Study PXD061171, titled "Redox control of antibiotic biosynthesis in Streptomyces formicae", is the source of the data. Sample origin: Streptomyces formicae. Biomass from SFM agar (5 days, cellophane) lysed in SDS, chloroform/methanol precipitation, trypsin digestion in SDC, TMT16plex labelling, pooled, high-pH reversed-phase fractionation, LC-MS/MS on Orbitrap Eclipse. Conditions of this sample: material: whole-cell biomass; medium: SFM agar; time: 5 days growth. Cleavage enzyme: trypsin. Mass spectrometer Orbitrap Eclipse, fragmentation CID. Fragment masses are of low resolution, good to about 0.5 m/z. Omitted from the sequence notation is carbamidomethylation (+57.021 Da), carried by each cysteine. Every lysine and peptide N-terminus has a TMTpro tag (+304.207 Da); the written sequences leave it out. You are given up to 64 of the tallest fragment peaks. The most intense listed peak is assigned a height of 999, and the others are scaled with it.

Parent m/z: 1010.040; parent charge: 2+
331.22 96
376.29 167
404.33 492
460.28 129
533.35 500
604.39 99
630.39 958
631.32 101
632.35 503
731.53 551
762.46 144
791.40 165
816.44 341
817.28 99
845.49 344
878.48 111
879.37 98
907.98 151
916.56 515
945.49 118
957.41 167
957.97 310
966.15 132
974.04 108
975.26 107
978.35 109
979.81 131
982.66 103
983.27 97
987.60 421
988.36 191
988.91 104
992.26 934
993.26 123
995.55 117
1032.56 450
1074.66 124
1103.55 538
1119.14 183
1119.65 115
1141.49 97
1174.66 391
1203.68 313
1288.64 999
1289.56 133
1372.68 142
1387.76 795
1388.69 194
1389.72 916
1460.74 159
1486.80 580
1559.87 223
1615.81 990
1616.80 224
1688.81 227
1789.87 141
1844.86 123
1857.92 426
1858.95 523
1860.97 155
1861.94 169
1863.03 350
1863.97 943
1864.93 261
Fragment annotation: 331.22 y3, 460.28 y4, 630.39 y6, 816.44 y8, 945.49 y9, 1032.56 y10, 1103.55 y11, 1174.66 y12, 1288.64 y13, 1387.76 y14, 1486.80 y15, 1615.81 y16, 404.33 b1, 533.35 b2, 632.35 b3, 731.53 b4, 845.49 b5, 916.56 b6, 987.60 b7, 1074.66 b8, 1203.68 b9, 1389.72 b11, 1460.74 b12, 1559.87 b13, 1688.81 b14, 1844.86 b16, 1372.68 b11-NH3, 376.29 a1, 604.39 a3, 631.32 y6 13C, 817.28 y8 13C, 1289.56 y13 13C, 1388.69 y14 13C, 1616.80 y16 13C
Assignment: VEVVNAASEADAVEVGR
Estimated confidence: 99%
PTMs: only the fixed ones
Explained intensity: 66%
Order not shown by the fragments: A10-D11, V15-G16